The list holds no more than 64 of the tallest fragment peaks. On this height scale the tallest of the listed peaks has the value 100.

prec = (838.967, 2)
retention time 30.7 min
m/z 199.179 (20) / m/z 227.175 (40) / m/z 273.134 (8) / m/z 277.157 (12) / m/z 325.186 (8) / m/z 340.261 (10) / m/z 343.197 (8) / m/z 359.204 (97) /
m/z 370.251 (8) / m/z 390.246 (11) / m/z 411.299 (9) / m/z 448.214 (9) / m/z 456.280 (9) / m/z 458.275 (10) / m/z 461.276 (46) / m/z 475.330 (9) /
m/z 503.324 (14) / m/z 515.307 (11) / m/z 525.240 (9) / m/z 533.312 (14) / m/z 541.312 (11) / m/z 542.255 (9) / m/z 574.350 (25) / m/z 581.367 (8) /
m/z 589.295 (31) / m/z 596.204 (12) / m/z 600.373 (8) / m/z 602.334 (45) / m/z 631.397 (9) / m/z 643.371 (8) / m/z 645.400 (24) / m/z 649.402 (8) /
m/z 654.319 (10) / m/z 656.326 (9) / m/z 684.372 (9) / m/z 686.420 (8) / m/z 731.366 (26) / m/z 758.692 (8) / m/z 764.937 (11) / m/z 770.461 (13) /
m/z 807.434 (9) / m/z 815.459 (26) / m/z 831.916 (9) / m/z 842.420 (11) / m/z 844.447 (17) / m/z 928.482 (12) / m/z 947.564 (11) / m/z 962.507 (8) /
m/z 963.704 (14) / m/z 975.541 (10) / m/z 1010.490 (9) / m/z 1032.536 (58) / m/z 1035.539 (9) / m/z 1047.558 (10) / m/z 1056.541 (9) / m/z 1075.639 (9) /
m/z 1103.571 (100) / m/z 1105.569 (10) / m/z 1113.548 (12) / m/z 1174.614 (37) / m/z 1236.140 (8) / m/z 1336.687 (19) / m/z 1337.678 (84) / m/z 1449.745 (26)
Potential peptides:
- LLIYAASTLQ[Deamidated]SGVPSR - 0.99
Modified residues: deamidation on Q10
Molecular formula: C75H125N19O24
Theoretical neutral mass: 1675.9145 Da
Explained intensity: 60%
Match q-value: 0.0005
Observed mass: 1675.919 Da
Residues whose order the peaks leave open: S7-T8, S11-G12, P14-R16
Fragment assignments:
m/z 199.179 (20) [a2] / m/z 227.175 (40) [b2] / m/z 273.134 (8) [n/a] / m/z 277.157 (12) [int. IY] / m/z 325.186 (8) [n/a] / m/z 340.261 (10) [b3] / m/z 343.197 (8) [n/a] / m/z 359.204 (97) [y3] /
m/z 370.251 (8) [n/a] / m/z 390.246 (11) [n/a] / m/z 411.299 (9) [n/a] / m/z 448.214 (9) [n/a] / m/z 456.280 (9) [n/a] / m/z 458.275 (10) [y4] / m/z 461.276 (46) [int. LIYA] / m/z 475.330 (9) [a4] /
m/z 503.324 (14) [b4] / m/z 515.307 (11) [n/a] / m/z 525.240 (9) [n/a] / m/z 533.312 (14) [n/a] / m/z 541.312 (11) [n/a] / m/z 542.255 (9) [n/a] / m/z 574.350 (25) [b5] / m/z 581.367 (8) [n/a] /
m/z 589.295 (31) [n/a] / m/z 596.204 (12) [n/a] / m/z 600.373 (8) [n/a] / m/z 602.334 (45) [y6] / m/z 631.397 (9) [n/a] / m/z 643.371 (8) [n/a] / m/z 645.400 (24) [b6] / m/z 649.402 (8) [n/a] /
m/z 654.319 (10) [n/a] / m/z 656.326 (9) [n/a] / m/z 684.372 (9) [n/a] / m/z 686.420 (8) [n/a] / m/z 731.366 (26) [y7] / m/z 758.692 (8) [n/a] / m/z 764.937 (11) [n/a] / m/z 770.461 (13) [n/a] /
m/z 807.434 (9) [n/a] / m/z 815.459 (26) [b8-H2O] / m/z 831.916 (9) [n/a] / m/z 842.420 (11) [n/a] / m/z 844.447 (17) [y8] / m/z 928.482 (12) [y9-NH3] / m/z 947.564 (11) [n/a] / m/z 962.507 (8) [n/a] /
m/z 963.704 (14) [n/a] / m/z 975.541 (10) [n/a] / m/z 1010.490 (9) [n/a] / m/z 1032.536 (58) [y10] / m/z 1035.539 (9) [n/a] / m/z 1047.558 (10) [n/a] / m/z 1056.541 (9) [n/a] / m/z 1075.639 (9) [n/a] /
m/z 1103.571 (100) [y11] / m/z 1105.569 (10) [n/a] / m/z 1113.548 (12) [n/a] / m/z 1174.614 (37) [y12] / m/z 1236.140 (8) [n/a] / m/z 1336.687 (19) [n/a] / m/z 1337.678 (84) [y13] / m/z 1449.745 (26) [n/a]

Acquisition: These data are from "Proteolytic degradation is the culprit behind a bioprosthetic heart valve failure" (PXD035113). Source organism: Homo sapiens. The proteins had been digested by trypsin. Tandem mass spectra were obtained on maXis.